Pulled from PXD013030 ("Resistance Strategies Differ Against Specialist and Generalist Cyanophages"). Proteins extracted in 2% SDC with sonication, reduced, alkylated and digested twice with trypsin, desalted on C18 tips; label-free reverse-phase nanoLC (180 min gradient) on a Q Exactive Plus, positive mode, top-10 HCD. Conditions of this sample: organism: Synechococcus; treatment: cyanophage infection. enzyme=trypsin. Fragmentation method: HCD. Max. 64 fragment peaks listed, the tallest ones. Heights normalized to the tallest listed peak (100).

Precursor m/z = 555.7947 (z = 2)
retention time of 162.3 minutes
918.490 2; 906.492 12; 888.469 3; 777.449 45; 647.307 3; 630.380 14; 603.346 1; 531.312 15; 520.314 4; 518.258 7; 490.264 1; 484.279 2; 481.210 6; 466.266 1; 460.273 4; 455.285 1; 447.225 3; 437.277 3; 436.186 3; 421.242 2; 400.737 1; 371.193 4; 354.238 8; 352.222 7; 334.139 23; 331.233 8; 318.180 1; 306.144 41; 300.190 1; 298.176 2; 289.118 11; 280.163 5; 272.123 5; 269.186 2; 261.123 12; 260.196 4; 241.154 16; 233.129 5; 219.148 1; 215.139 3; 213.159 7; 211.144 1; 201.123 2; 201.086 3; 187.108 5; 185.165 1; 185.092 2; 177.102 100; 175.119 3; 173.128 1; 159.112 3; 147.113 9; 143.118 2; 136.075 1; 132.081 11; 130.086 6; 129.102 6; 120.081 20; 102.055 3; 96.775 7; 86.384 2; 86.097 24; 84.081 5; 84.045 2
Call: [Carbamidomethyl]-FEFVAEAIK (0.85)
Mods: carbamidomethylation on the N-terminus; Observed mass: 1109.575 Da
Matched peaks:
84.05,immonium E-H2O
84.08,immonium K-NH3
86.10,immonium L/I
102.06,immonium E
120.08,immonium F
129.10,y1-H2O
130.09,y1-NH3
147.11,y1
177.10,a1
201.09,int AE
260.20,y2
272.12,int AEA
306.14,a2
318.18,int FVA
331.23,y3
334.14,b2
371.19,int VAEA
447.23,int EFVA
460.27,y4
481.21,b3
531.31,y5
630.38,y6
777.45,y7
906.49,y8